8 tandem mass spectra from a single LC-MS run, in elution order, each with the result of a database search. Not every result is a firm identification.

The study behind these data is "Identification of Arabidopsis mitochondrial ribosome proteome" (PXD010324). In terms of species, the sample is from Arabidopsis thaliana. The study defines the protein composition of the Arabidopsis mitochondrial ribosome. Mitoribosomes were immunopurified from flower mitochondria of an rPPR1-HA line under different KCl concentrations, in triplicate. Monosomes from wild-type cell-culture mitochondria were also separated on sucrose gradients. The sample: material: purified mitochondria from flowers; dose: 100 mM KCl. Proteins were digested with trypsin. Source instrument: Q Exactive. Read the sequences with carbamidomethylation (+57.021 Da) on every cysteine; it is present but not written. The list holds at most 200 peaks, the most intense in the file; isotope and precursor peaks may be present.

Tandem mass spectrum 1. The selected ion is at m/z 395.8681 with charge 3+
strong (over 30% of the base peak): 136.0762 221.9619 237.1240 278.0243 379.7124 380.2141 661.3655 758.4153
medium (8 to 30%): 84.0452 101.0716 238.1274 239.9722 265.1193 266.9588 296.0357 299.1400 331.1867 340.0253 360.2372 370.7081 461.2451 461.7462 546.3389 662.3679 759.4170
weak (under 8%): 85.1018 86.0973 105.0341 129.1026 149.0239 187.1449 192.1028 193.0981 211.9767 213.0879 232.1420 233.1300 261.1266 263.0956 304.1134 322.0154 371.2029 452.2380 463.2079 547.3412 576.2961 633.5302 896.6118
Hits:
1. TYYPDSVKGR, probability 99%
Calculated mass: 1184.5826 Da
Neutral mass: 1184.582 Da
Fragment ions:
232.1420	y2
360.2372	y3
546.3389	y5
661.3655	y6
331.1867	y6++
758.4153	y7
379.7124	y7++
461.2451	y8++
265.1193	b2
370.7081	y7-H2O++
371.2029	y7-NH3++
452.2380	y8-H2O++
237.1240	a2
213.0879	internal-PD
233.1300	internal-YP-CO
261.1266	internal-YP
136.0762	imm(Y)
238.1274	a2 isotope
380.2141	y7++ isotope
461.7462	y8++ isotope
547.3412	y5 isotope
662.3679	y6 isotope
759.4170	y7 isotope

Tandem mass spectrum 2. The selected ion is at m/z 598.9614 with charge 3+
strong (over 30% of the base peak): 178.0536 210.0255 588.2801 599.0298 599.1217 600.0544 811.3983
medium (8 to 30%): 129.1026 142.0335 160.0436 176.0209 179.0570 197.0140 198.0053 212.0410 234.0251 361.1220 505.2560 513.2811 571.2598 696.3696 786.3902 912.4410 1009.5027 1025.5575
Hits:
1. CAEKVPTPTN(deam)SYTGIR, probability 90%
Calculated mass: 1793.8618 Da
Neutral mass: 1793.862 Da
Fragment ions:
696.3696	y6
811.3983	y7
912.4410	y8
1009.5027	y9
505.2560	y9++
361.1220	b3
588.2801	b5
786.3902	b7
571.2598	b5-NH3

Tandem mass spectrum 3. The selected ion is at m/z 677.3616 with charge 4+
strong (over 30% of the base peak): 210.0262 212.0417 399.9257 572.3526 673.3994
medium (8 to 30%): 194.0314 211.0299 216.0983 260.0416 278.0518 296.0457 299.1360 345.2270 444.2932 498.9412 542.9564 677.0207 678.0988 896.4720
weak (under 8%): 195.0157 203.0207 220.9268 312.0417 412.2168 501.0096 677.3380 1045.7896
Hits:
1. NTTIPTKKSQVFSTAADNQTQVGIR selected as M+1, probability 55%
2. anything else, probability 45%
Neutral mass: 2705.417 Da (M+1 peak)
Fragment ions:
345.2270	y3
444.2932	y4
572.3526	y5
673.3994	y6
216.0983	b2
299.1360	b3-H2O
412.2168	b4-H2O

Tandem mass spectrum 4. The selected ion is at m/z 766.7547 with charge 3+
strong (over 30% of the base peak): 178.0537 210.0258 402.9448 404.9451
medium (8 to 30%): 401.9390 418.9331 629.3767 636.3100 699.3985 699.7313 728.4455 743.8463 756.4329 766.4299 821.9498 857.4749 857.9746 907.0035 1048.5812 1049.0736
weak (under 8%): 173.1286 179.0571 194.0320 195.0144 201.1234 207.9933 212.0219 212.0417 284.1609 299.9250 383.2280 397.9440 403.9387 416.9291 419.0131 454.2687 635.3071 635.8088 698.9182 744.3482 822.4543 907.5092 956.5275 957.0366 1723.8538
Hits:
1. TTPSVVAMN(deam)QKGELLVGTPAKR, probability 85%
2. anything else, probability 15%
Calculated mass: 2297.2413 Da
Neutral mass: 2297.242 Da
Fragment ions:
629.3767	y6
728.4455	y7
698.9182	y13++
756.4329	y14++
821.9498	y15++
857.4749	y16++
907.0035	y17++
956.5275	y18++
1048.5812	y20++
284.1609	internal-PSV
383.2280	internal-PSVV
454.2687	internal-PSVVA
822.4543	y15++ isotope
857.9746	y16++ isotope
907.5092	y17++ isotope
957.0366	y18++ isotope
1049.0736	y20++ isotope

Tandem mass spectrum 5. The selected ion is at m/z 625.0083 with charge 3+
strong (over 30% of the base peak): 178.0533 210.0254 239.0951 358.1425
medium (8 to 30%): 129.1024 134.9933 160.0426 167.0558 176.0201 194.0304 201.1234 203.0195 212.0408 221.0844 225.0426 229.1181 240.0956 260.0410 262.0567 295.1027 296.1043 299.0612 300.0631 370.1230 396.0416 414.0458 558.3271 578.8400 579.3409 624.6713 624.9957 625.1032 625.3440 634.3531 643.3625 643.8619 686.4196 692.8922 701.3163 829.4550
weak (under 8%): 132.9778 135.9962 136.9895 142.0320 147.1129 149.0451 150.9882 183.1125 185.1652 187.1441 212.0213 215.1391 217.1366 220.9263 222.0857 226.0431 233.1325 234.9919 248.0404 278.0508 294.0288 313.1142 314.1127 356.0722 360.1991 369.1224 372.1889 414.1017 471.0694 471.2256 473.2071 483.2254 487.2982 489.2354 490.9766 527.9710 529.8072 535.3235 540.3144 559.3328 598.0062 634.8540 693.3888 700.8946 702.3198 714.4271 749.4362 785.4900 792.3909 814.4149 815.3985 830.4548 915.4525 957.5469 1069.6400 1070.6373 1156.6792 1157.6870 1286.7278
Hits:
1. RSDNIDLTKDNLALQR selected as M+1, probability 80%
2. anything else, probability 20%
Neutral mass: 1872.003 Da (M+1 peak)
Fragment ions:
487.2982	y4
714.4271	y6
829.4550	y7
957.5469	y8
529.8072	y9++
1286.7278	y11
473.2071	b4
701.3163	b6
814.4149	b7
915.4525	b8
624.6713	prec+++
702.3198	b6 isotope
830.4548	y7 isotope

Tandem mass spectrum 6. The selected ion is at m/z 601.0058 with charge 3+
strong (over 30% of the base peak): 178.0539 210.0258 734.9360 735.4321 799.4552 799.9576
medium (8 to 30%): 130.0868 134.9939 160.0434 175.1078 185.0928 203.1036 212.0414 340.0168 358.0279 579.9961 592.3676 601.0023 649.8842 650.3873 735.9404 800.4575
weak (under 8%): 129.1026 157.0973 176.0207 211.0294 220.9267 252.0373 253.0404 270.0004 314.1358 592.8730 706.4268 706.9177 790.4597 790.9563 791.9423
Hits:
1. TTEGIDLAKDRLALQR selected as M+1, probability 90%
Calculated mass: 1798.9901 Da
Neutral mass: 1799.996 Da (M+1 peak)
Fragment ions:
592.3676	y10++
649.8842	y11++
706.4268	y12++
734.9360	y13++
799.4552	y14++
203.1036	b2
790.4597	y14-H2O++
185.0928	b2-H2O
314.1358	b3-H2O
175.1078	a2
592.8730	y10++ isotope
650.3873	y11++ isotope
735.4321	y13++ isotope
735.9404	y13++ 2nd isotope
790.9563	y14-H2O++ isotope
799.9576	y14++ isotope
800.4575	y14++ 2nd isotope

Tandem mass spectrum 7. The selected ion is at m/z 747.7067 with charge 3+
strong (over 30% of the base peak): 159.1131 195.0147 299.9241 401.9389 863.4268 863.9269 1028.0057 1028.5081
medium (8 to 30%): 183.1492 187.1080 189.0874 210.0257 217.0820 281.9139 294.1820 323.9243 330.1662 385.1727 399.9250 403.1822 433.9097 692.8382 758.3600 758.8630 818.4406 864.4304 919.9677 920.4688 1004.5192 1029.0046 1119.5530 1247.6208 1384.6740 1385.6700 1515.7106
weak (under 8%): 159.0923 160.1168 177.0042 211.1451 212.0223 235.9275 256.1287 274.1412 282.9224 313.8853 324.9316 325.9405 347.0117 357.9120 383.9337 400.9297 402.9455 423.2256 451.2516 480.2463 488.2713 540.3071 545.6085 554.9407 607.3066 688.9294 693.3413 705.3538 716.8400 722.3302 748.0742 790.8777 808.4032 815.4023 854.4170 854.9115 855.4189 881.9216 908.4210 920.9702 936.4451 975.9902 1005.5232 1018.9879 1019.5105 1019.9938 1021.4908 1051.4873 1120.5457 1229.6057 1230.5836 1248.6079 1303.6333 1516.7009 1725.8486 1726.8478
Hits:
1. SVSELPIMHQDWLN(-nh3)GKEFK, probability 70%
2. anything else, probability 30%
Neutral mass: 2240.098 Da
Fragment ions:
294.1820	y2
423.2256	y3
705.3538	y6
818.4406	y7
1004.5192	y8
1119.5530	y9
1247.6208	y10
1384.6740	y11
692.8382	y11++
1515.7106	y12
758.3600	y12++
1725.8486	y14
863.4268	y14++
919.9677	y15++
1028.0057	y17++
187.1080	b2
274.1412	b3
403.1822	b4
1229.6057	y10-H2O
1230.5836	y10-NH3
854.4170	y14-H2O++
975.9902	y16-NH3++
256.1287	b3-H2O
385.1727	b4-H2O
159.1131	a2
183.1492	internal-LP-CO
189.0874	internal-SE-CO
211.1451	internal-LP
217.0820	internal-SE
330.1662	internal-SEL
607.3066	internal-PIMHQ
722.3302	internal-PIMHQD
159.0923	imm(W)
160.1168	a2 isotope
693.3413	y11++ isotope
758.8630	y12++ isotope
854.9115	y14-H2O++ isotope
855.4189	y14-H2O++ 2nd isotope
863.9269	y14++ isotope
864.4304	y14++ 2nd isotope
920.4688	y15++ isotope
920.9702	y15++ 2nd isotope
1005.5232	y8 isotope
1028.5081	y17++ isotope
1029.0046	y17++ 2nd isotope
1385.6700	y11 isotope
1516.7009	y12 isotope
1726.8478	y14 isotope

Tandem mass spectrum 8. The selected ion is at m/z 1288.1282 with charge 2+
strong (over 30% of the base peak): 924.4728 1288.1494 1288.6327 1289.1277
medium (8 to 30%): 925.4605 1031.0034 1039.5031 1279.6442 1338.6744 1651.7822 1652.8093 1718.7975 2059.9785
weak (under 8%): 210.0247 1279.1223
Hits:
1. SVSELPIMHQDWLN(deam)GKEFKCR, probability 90%
Calculated mass: 2574.2359 Da
Neutral mass: 2574.242 Da
Fragment ions:
924.4728	y7
1039.5031	y8
1338.6744	y10
1718.7975	y13
2059.9785	y16
1651.7822	b14
1279.1223	prec-H2O++